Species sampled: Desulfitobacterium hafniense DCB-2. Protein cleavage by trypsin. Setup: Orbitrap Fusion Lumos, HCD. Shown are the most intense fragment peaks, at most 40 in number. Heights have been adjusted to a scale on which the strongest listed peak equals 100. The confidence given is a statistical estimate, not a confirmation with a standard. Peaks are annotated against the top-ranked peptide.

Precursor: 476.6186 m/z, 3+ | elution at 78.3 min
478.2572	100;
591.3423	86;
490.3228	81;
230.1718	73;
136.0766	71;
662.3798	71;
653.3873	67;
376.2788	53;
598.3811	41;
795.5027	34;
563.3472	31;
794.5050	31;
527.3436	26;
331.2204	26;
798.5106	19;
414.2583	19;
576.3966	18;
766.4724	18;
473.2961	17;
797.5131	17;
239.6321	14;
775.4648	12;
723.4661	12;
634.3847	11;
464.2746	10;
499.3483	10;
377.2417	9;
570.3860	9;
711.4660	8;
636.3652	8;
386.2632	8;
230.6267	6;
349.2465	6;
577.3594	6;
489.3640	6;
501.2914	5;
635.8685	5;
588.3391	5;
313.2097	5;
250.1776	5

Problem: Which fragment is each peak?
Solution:
* 376.2788 = y_1 +K(tmt)
* 490.3228 = y_2 +N
* 653.3873 = y_3 +Y
* 766.4724 = y_4 +I
* 331.2204 = b_1 +(tmt)-T
* 478.2572 = b_2 +M(ox)
* 591.3423 = b_3 +L
* 662.3798 = b_4 +A
* 775.4648 = b_5 +I
* 473.2961 = y_2-NH3
* 636.3652 = y_3-NH3
* 414.2583 = b_2-CH4SO
* 527.3436 = b_3-CH4SO
* 598.3811 = b_4-CH4SO
* 711.4660 = b_5-CH4SO
* 563.3472 = a_3
* 634.3847 = a_4
* 136.0766 = Imm-Y
* 230.1718 = intact tag

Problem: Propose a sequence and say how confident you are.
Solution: {"(tmt)-TM(ox)LAIYNK(tmt)": 0.99}

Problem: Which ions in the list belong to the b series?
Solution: b1, b2, b3, b4 and b5.